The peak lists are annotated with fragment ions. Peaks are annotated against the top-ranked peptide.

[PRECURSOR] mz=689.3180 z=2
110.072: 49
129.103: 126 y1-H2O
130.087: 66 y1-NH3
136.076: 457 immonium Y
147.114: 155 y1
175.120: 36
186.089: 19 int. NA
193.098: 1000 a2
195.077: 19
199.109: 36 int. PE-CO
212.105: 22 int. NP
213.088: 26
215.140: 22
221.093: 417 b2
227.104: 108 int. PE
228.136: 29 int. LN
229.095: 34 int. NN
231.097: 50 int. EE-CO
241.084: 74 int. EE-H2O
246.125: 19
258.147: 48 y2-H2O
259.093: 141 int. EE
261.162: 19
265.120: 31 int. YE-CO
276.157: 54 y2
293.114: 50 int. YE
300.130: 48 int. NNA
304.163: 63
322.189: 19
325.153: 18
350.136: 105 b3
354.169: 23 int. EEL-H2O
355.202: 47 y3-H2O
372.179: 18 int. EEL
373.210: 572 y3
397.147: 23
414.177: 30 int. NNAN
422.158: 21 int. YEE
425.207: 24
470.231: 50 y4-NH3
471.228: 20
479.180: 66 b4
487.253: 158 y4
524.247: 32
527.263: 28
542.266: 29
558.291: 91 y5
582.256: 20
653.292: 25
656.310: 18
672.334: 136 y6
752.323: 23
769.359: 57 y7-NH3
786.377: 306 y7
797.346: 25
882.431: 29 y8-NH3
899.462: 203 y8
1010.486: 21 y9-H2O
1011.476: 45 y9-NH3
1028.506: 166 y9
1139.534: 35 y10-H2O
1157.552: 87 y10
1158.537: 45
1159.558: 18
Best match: GYEELNNANPEK
P(correct): 0.99
Molecular formula: C58H88N16O23
Theoretical neutral mass: 1376.6208 Da
Explained intensity: 89%
Bond coverage: 10 of 11
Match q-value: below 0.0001
Precursor neutral mass: 1376.621 Da
Stretches of unproven order: G1-Y2

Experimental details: Digestion: trypsin. The data were collected using HCD fragmentation.